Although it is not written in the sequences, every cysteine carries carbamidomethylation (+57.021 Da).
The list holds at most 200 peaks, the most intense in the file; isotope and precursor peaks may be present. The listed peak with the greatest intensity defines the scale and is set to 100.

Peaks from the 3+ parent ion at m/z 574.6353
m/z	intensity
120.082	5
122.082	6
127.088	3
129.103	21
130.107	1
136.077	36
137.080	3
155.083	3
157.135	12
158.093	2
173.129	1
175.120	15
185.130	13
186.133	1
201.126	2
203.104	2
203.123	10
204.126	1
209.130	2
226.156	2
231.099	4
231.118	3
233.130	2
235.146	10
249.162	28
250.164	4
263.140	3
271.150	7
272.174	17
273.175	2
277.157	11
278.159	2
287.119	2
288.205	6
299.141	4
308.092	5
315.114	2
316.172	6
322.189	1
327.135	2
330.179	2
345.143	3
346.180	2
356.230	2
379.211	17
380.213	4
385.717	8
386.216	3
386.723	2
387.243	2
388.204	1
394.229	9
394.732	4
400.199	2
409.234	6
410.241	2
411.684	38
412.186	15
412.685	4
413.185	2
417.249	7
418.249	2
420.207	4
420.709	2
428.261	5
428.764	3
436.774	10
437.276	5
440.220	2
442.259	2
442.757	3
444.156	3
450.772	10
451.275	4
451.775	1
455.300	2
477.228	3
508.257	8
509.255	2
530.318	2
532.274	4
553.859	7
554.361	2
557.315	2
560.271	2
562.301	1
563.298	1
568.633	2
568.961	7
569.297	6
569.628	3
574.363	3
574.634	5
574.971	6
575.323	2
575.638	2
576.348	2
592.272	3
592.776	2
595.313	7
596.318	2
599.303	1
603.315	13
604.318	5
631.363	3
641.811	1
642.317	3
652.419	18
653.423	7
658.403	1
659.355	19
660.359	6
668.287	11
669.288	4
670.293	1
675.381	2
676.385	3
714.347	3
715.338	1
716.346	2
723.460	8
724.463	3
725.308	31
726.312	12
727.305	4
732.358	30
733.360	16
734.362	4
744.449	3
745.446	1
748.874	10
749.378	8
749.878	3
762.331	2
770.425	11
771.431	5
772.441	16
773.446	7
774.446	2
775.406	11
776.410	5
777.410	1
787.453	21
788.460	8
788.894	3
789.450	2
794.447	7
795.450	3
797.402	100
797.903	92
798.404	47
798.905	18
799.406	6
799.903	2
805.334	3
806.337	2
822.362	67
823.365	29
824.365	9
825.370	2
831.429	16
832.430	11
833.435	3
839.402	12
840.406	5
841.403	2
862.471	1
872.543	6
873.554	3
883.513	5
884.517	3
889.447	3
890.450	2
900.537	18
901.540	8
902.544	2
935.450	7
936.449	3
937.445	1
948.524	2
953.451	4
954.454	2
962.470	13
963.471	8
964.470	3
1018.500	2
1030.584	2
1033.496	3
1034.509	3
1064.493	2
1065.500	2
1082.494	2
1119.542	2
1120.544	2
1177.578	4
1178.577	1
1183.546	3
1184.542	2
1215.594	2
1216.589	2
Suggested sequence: KPYRLEIPGCEGFR
Chance of being right: 99%
PTMs: only the fixed ones | Formula: C77H120N22O21S | Calculated mass: 1720.8719 Da | Precursor mass error: +7.1 ppm | Explained intensity: 59% | Bond coverage: 12 of 13 | Neutral mass: 1720.884 Da
Peak annotations: {"797.402": "y13^2", "797.903": "y13^2+i", "822.362": "y7", "798.404": "y13^2+2i", "411.684": "y7^2", "136.077": "imm(Y)", "725.308": "y6", "823.365": "y7+i", "787.453": "b6", "659.355": "int(PYRLE)", "900.537": "b7", "798.905": "y13^2+3i", "379.211": "y3", "772.441": "int(PYRLEI)", "175.120": "y1", "412.186": "y7^2+i", "726.312": "y6+i", "668.287": "y5", "770.425": "b6-NH3", "748.874": "y12^2", "450.772": "b7^2", "394.229": "b6^2", "824.365": "y7+2i", "385.717": "b6-NH3^2", "508.257": "y4", "901.540": "b7+i", "788.460": "b6+i", "749.378": "y12^2+i", "568.961": "precursor-NH3^3", "935.450": "y8", "773.446": "int(PYRLEI)+i", "660.359": "int(PYRLE)+i", "872.543": "a7", "574.971": "precursor^3+i", "569.297": "precursor-NH3^3+i", "883.513": "b7-NH3", "574.634": "precursor^3", "120.082": "imm(F)", "771.431": "b6-NH3+i", "394.732": "b6^2+i", "412.685": "y7^2+2i", "451.275": "b7^2+i", "1177.578": "y10", "380.213": "y3+i", "669.288": "y5+i", "127.088": "int(PG-CO)", "155.083": "int(PG)", "788.894": "y13-NH3^2", "137.080": "imm(Y)+i", "749.878": "y12^2+2i", "884.517": "b7-NH3+i", "936.449": "y8+i", "386.216": "b6-NH3^2+i", "873.554": "a7+i", "569.628": "precursor-NH3^3+2i", "444.156": "int(PGCE)", "805.334": "y7-NH3", "315.114": "int(PGC)", "509.255": "y4+i", "902.544": "b7+2i", "1064.493": "y9", "442.259": "b7-NH3^2", "825.370": "y7+3i", "413.185": "y7^2+3i", "226.156": "b2", "209.130": "b2-NH3", "774.446": "int(PYRLEI)+2i", "568.633": "precursor-H2O^3", "158.093": "y1-NH3", "806.337": "y7-NH3+i", "1065.500": "y9+i", "670.293": "y5+2i", "451.775": "b7^2+2i", "1178.577": "y10+i", "562.301": "int(YRLE)", "322.189": "y2", "937.445": "y8+2i", "658.403": "b5"}
Apparently also in the isolation window: LYYVTENPM(ox)WHPR/3 at m/z 574.61, with y2 272.174, b2 277.157, y3 409.234, b3 440.220, y4 595.313, y6 839.402, y7 953.451, y8 1082.494, y9 1183.546

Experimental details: The study's record names Ixodes scapularis and Oryctolagus cuniculus. Recorded for this sample: extract: urea protein extract, trypsin digest. Enzymatic digestion was performed using trypsin. Data acquired on Q Exactive HF.